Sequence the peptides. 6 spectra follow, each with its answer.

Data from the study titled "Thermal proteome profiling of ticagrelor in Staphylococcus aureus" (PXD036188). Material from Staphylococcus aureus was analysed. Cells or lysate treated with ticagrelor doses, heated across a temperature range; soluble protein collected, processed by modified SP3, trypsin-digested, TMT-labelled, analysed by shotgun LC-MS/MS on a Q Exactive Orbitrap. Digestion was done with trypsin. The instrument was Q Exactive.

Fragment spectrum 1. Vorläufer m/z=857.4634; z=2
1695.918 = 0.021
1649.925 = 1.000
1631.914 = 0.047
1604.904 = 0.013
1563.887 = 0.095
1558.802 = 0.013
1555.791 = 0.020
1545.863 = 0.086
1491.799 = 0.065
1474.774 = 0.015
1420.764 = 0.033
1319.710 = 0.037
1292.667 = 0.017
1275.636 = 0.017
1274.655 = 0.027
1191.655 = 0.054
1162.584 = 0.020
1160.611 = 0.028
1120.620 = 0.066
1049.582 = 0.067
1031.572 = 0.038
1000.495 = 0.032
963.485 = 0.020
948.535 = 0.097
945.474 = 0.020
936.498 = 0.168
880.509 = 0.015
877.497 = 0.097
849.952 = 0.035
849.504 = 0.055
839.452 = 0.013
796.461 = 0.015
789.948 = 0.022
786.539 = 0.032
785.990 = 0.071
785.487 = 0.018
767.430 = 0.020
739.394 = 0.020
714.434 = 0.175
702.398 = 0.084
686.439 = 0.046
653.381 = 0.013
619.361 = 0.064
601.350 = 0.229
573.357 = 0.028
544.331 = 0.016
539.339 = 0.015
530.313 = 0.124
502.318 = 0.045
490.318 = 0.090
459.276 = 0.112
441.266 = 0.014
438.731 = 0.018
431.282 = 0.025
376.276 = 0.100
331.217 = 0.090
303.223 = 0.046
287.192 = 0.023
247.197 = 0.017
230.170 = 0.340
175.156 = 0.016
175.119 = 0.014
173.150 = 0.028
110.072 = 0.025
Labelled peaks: {"y1": 376.276, "y2": 490.318, "y3": 619.361, "y6": 1000.495, "b1": 331.217, "b2": 459.276, "b3": 530.313, "b4": 601.350, "b5": 714.434, "b6": 877.497, "b7": 948.535, "y4-64": 702.398, "y6-64": 936.498, "y7-64": 1049.582, "y8-64": 1120.620, "y9-64": 1191.655, "y10-64": 1319.710, "b2-18": 441.266, "b8-64": 1031.572, "b9-64": 1160.611, "b10-64": 1274.655, "a1": 303.223, "a2": 431.282, "a3": 502.318, "a4": 573.357, "a5": 686.439, "a6": 849.504, "tag ion": 230.170}
What it could be:
1. [TMT6plex]-TQAAIYAM[Oxidation]ENK[TMT6plex]: 99%
Modifications: a TMT 6/10/11-plex tag on the N-terminus, oxidation on M8 and a TMT 6/10/11-plex tag on K11
Monoisotopic mass: 1712.9173 Da

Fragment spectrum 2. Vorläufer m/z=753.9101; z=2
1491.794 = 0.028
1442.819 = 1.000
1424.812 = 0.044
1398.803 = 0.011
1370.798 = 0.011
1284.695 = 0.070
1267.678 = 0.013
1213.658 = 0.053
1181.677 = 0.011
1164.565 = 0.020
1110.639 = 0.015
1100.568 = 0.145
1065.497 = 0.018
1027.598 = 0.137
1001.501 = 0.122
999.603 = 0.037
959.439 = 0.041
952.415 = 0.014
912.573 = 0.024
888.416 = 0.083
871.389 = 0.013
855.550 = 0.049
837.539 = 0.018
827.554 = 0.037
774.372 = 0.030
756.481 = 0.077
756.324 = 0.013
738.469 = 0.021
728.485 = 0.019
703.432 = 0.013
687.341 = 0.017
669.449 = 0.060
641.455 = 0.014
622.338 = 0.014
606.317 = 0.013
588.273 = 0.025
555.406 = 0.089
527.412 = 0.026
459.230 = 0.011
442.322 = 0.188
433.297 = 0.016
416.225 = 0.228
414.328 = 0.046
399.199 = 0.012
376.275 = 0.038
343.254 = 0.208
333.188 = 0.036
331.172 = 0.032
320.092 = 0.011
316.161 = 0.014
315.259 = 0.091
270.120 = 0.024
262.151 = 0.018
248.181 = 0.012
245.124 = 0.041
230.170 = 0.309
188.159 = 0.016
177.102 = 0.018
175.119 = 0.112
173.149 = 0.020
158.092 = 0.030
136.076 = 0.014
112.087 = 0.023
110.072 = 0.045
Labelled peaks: {"y1": 175.119, "y2": 262.151, "y3": 333.188, "y9": 952.415, "y10": 1065.497, "y11": 1164.565, "b1": 343.254, "b2": 442.322, "b3": 555.406, "b4": 669.449, "b5": 756.481, "b6": 855.550, "b7": 912.573, "b8": 1027.598, "y1-17": 158.092, "y2-17": 245.124, "y3-17": 316.161, "y4-64": 416.225, "y6-64": 588.273, "y7-64": 687.341, "y8-64": 774.372, "y9-64": 888.416, "y10-64": 1001.501, "y11-64": 1100.568, "b5-18": 738.469, "b6-18": 837.539, "b9-64": 1110.639, "b10-64": 1181.677, "a1": 315.259, "a2": 414.328, "a3": 527.412, "a4": 641.455, "a5": 728.485, "a6": 827.554, "a8": 999.603, "internal GDM[Oxidation]": 320.092, "immonium R-17": 112.087, "tag ion": 230.170}
What it could be:
1. [TMT6plex]-LVINSVGDM[Oxidation]ASR: 99%
Modifications: a TMT 6/10/11-plex tag on the N-terminus and oxidation on M9
Monoisotopic mass: 1505.8075 Da

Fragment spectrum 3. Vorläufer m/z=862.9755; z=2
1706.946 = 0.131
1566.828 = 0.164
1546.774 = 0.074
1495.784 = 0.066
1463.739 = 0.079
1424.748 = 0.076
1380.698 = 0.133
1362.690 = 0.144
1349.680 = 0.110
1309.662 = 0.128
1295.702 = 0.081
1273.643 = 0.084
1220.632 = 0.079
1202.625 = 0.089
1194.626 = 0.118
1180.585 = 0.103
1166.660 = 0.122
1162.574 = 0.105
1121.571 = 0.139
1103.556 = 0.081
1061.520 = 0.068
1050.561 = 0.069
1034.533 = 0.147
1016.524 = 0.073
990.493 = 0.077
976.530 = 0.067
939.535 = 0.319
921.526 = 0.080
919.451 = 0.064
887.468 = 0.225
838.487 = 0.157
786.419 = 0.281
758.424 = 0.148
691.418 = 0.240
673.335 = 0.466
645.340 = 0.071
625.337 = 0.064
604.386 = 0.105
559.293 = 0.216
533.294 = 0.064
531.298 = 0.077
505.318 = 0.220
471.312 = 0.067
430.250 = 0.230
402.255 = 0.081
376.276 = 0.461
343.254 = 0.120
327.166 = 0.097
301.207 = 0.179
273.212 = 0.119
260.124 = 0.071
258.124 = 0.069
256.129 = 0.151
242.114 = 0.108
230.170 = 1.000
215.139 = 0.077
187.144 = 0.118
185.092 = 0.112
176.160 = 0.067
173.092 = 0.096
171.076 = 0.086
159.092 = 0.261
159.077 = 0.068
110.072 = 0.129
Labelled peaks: {"y1": 376.276, "y2": 505.318, "y3": 604.386, "y4": 691.418, "y5": 838.487, "y6": 939.535, "y8": 1166.660, "y9": 1295.702, "y10": 1424.748, "b1": 301.207, "b2": 430.250, "b3": 559.293, "b4": 673.335, "b5": 786.419, "b6": 887.468, "b7": 1034.533, "b8": 1121.571, "b9": 1220.632, "b10": 1349.680, "y6-18": 921.526, "b7-18": 1016.524, "b8-18": 1103.556, "b9-18": 1202.625, "a1": 273.212, "a2": 402.255, "a3": 531.298, "a4": 645.340, "a5": 758.424, "internal IT-28": 187.144, "internal IT": 215.139, "tag ion": 230.170}
What it could be:
1. [TMT6plex]-AEENITFSVEK[TMT6plex]: 99%
Modifications: a TMT 6/10/11-plex tag on the N-terminus and a TMT 6/10/11-plex tag on K11
Monoisotopic mass: 1723.9398 Da
From protein: Large ribosomal subunit protein uL6 (rplF, Q99S36)
Taxon: Staphylococcus aureus

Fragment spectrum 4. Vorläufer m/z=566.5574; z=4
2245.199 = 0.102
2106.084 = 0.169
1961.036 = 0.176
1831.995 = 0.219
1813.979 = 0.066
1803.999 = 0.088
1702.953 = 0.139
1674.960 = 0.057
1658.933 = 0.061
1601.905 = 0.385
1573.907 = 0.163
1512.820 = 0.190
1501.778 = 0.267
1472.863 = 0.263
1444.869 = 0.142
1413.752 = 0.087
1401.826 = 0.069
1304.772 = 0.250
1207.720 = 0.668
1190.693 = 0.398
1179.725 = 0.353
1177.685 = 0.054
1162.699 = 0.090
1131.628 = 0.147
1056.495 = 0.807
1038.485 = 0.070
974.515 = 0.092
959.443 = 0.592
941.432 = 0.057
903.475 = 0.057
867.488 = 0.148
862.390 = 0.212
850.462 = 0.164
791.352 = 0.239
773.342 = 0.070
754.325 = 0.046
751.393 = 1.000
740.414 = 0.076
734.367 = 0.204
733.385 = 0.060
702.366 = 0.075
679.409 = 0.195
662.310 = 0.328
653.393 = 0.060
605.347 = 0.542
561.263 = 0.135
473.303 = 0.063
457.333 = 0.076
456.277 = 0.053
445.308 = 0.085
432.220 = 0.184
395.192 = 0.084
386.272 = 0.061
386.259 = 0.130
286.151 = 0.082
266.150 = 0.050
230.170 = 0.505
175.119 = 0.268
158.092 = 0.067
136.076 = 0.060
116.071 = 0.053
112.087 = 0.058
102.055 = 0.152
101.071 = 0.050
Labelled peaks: {"y1": 175.119, "y3": 432.220, "y4": 561.263, "y5": 662.310, "y6": 791.352, "y7": 862.390, "y8": 959.443, "y9": 1056.495, "y10": 1413.752, "y11": 1512.820, "b1": 386.272, "b2": 473.303, "b4": 751.393, "b5": 850.462, "b6": 1207.720, "b7": 1304.772, "b8": 1401.826, "b9": 1472.863, "b10": 1601.905, "b11": 1702.953, "b12": 1831.995, "b13": 1961.036, "y1-17": 158.092, "y2-17": 286.151, "y6-18": 773.342, "y8-18": 941.432, "y9-18": 1038.485, "b2-17": 456.277, "b4-18": 733.385, "b4-17": 734.367, "b6-17": 1190.693, "b12-18": 1813.979, "a2": 445.308, "a6": 1179.725, "a9": 1444.869, "a10": 1573.907, "a11": 1674.960, "a12": 1803.999, "internal PPA": 266.150, "internal PPAE": 395.192, "internal VK[TMT6plex]": 457.333, "immonium Q": 101.071, "immonium E": 102.055, "immonium R-17": 112.087, "immonium Y": 136.076, "tag ion": 230.170}
What it could be:
1. [TMT6plex]-RSYDVK[TMT6plex]PPAETEEQR: 99%
Modifications: a TMT 6/10/11-plex tag on the N-terminus and a TMT 6/10/11-plex tag on K6
Monoisotopic mass: 2262.2010 Da
From protein: 2,3-bisphosphoglycerate-dependent phosphoglycerate mutase (gpmA, P65708)
Taxon: Staphylococcus aureus

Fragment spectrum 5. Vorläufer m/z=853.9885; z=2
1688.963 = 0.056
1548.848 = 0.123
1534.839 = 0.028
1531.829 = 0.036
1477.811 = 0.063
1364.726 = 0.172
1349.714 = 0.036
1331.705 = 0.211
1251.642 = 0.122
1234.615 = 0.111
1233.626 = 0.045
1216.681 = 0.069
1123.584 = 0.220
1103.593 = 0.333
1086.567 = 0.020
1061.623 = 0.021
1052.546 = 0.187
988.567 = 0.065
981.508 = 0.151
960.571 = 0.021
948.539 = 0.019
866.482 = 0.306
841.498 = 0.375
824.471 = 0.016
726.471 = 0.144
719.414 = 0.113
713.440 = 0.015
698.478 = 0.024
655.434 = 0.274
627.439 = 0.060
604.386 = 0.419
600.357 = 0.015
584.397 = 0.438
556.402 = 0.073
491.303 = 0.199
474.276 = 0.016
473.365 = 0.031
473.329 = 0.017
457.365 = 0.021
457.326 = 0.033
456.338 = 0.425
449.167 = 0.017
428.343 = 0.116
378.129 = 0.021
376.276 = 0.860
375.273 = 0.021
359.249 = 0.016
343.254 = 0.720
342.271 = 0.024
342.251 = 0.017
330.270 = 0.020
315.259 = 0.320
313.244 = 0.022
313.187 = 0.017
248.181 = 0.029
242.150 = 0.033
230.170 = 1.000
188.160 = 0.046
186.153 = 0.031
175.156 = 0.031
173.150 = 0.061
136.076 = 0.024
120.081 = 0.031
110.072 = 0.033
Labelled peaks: {"y1": 376.276, "y2": 491.303, "y3": 604.386, "y4": 719.414, "y5": 866.482, "y6": 981.508, "y7": 1052.546, "y8": 1123.584, "y9": 1251.642, "y10": 1364.726, "b1": 343.254, "b2": 456.338, "b3": 584.397, "b4": 655.434, "b5": 726.471, "b6": 841.498, "b7": 988.567, "b8": 1103.593, "b9": 1216.681, "b10": 1331.705, "y1-17": 359.249, "y2-17": 474.276, "y9-18": 1233.626, "y9-17": 1234.615, "b6-17": 824.471, "b8-17": 1086.567, "a1": 315.259, "a2": 428.343, "a3": 556.402, "a4": 627.439, "a5": 698.478, "a7": 960.571, "internal IQ": 242.150, "internal IQA": 313.187, "internal DFD": 378.129, "internal ADFD": 449.167, "immonium F": 120.081, "tag ion": 230.170}
What it could be:
1. [TMT6plex]-LIQAADFDIDK[TMT6plex]: 99%
Modifications: a TMT 6/10/11-plex tag on the N-terminus and a TMT 6/10/11-plex tag on K11
Monoisotopic mass: 1705.9656 Da
From protein: ATP-dependent Clp protease ATP-binding subunit ClpX (clpX, P63789)
Taxon: Staphylococcus aureus

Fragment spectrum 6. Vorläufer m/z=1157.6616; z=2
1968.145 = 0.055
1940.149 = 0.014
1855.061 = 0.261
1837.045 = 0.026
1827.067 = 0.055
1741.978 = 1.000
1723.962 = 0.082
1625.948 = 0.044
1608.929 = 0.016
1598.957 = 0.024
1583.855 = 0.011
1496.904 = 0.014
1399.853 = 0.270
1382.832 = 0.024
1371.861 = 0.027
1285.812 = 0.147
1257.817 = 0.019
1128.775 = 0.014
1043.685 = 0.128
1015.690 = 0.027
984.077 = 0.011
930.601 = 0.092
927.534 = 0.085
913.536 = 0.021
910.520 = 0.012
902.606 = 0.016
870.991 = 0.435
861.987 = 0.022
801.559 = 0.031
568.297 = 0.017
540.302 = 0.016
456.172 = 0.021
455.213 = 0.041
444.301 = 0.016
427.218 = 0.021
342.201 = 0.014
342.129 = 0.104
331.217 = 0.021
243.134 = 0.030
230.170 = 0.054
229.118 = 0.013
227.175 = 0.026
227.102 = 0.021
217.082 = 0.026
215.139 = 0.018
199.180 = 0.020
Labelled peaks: {"b1": 331.217, "b2": 444.301, "b3": 801.559, "b4": 930.601, "b5": 1043.685, "b7": 1285.812, "b8": 1399.853, "b9": 1496.904, "b10": 1625.948, "b11^2": 870.991, "b12^2": 927.534, "b13^2": 984.077, "y2-18": 217.082, "b8-17": 1382.832, "b10-17": 1608.929, "b11-17": 1723.962, "b11-18^2": 861.987, "b12-17": 1837.045, "a4": 902.606, "a5": 1015.690, "a7": 1257.817, "a8": 1371.861, "internal LI-28": 199.180, "internal EL-28": 215.139, "internal PE": 227.102, "internal LI": 227.175, "internal DL": 229.118, "internal EL": 243.134, "internal PED": 342.129, "internal DLL": 342.201, "internal PEDL": 455.213, "internal NPED": 456.172, "internal PEDLL": 568.297, "tag ion": 230.170}
What it could be:
1. [TMT6plex]-TIK[TMT6plex]ELIENPEDLLLES: 99%
Modifications: a TMT 6/10/11-plex tag on the N-terminus and a TMT 6/10/11-plex tag on K3
Monoisotopic mass: 2313.3085 Da
From protein: Dihydrolipoyllysine-residue succinyltransferase component of 2-oxoglutarate dehydrogenase complex (odhB, Q99U75)
Taxon: Staphylococcus aureus